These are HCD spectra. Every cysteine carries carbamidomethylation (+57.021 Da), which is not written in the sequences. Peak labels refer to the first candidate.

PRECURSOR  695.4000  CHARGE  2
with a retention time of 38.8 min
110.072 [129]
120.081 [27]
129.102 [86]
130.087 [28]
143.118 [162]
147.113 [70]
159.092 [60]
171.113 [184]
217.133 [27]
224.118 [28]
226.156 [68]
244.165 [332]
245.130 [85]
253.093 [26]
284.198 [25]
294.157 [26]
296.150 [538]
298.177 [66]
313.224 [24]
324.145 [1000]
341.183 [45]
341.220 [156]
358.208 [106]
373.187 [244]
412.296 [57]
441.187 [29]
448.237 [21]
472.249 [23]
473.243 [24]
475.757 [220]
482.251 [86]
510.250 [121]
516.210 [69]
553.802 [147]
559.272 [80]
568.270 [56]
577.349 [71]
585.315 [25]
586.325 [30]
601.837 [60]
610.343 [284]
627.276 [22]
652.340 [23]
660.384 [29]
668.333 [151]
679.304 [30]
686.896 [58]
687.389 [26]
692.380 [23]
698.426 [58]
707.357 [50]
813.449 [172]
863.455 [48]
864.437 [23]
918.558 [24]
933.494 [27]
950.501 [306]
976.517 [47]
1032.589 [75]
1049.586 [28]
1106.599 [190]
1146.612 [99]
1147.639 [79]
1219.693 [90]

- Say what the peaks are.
    110.072 Imm-H
  129.102 y1-H2O
  130.087 y1-NH3
  143.118 a2
  147.113 y1
  171.113 b2
  226.156 y2-H2O
  244.165 y2
  253.093 HN[Deamidated] internal
  284.198 b3
  294.157 GVH internal
  313.224 a4
  341.183 y3-NH3
  341.220 b4
  358.208 y3
  472.249 y4
  475.757 y8++
  553.802 y10++
  577.349 b6
  601.837 y11-NH3++
  610.343 y11++
  686.896 p-NH3++
  692.380 b7
  698.426 y6
  813.449 y7
  918.558 b9
  933.494 y8-NH3
  950.501 y8
  1032.589 b10
  1049.586 y9
  1106.599 y10
  1146.612 b11
  1219.693 y11

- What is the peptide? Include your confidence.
  AVLGVHN[Deamidated]LLNNPK, 85% / other, 15%

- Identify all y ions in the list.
  y1, y2, y3, y4, y6, y7, y8, y9, y10 and y11.

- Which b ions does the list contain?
  b2, b3, b4, b6, b7, b9, b10 and b11.